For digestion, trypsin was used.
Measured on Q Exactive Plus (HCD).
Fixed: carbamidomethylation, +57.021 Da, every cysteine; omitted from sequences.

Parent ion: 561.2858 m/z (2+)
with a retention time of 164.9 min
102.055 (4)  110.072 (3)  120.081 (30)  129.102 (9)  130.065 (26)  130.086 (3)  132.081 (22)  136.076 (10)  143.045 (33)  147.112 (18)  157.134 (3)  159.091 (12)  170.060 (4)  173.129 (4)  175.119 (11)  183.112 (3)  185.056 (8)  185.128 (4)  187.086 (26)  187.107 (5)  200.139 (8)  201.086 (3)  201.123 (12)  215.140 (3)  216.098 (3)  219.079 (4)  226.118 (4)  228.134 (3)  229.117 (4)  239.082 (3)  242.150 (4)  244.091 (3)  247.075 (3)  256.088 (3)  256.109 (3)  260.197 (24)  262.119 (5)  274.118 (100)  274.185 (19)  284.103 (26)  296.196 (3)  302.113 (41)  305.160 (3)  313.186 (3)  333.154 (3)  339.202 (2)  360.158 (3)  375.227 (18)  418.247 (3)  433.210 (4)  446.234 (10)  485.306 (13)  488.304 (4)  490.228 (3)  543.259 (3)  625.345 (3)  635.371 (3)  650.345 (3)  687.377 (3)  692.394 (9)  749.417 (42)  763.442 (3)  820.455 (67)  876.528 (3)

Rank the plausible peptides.
DWAGGFLDLK - 0.99

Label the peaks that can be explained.
120.081	imm F
129.102	y_1-H2O
130.086	y_1-NH3
147.112	y_1
159.091	imm W
201.123	int LD-CO
229.117	int LD
260.197	y_2
262.119	int GGF
274.118	a_2
284.103	b_2-H2O
302.113	b_2
333.154	int AGGF
375.227	y_3
433.210	int GFLD
488.304	y_4
635.371	y_5
692.394	y_6
749.417	y_7
820.455	y_8

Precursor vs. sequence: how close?
The theoretical m/z is 561.2849, which gives an error of +1.5 ppm.